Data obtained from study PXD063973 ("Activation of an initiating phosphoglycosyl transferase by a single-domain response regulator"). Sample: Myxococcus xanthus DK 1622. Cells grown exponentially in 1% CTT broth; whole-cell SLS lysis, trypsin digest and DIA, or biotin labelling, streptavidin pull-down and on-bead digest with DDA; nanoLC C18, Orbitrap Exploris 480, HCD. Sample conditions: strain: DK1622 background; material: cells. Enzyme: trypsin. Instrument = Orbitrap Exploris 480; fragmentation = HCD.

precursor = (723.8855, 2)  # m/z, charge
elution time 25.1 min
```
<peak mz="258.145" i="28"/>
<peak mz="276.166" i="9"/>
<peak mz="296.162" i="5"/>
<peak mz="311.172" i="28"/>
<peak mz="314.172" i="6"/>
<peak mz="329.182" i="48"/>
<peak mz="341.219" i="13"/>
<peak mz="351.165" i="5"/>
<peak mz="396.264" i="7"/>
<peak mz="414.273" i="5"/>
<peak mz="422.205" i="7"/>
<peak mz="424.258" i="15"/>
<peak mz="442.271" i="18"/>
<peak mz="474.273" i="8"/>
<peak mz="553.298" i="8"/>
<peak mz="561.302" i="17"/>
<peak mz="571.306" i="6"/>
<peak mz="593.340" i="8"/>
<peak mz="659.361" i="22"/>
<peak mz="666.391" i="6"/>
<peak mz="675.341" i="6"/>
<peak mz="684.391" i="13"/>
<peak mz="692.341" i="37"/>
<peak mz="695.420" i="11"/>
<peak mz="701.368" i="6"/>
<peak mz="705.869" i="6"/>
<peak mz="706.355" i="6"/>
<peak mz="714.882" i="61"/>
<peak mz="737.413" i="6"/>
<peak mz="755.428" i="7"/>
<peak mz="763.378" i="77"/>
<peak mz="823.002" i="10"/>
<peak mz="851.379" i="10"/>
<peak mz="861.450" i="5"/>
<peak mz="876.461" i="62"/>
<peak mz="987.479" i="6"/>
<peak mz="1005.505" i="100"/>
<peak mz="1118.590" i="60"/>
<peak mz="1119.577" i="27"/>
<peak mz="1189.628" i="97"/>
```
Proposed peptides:
  EKAIELAMSAVER (confidence 0.99)
Elemental formula: C61H107N17O21S; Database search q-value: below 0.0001; Stretches of unproven order: A10-R13
Marked peaks:
* 258.145 = b(2)
* 296.162 = AIE-18 internal
* 311.172 = b(3)-18
* 314.172 = AIE internal
* 329.182 = b(3)
* 414.273 = a(4)
* 424.258 = b(4)-18
* 442.271 = b(4)
* 474.273 = y(4)
* 553.298 = b(5)-18
* 561.302 = y(5)
* 571.306 = b(5)
* 659.361 = y(12)(2+)
* 684.391 = b(6)
* 692.341 = y(6)
* 714.882 = prec-18(2+)
* 737.413 = b(7)-18
* 755.428 = b(7)
* 763.378 = y(7)
* 876.461 = y(8)
* 1005.505 = y(9)
* 1118.590 = y(10)
* 1189.628 = y(11)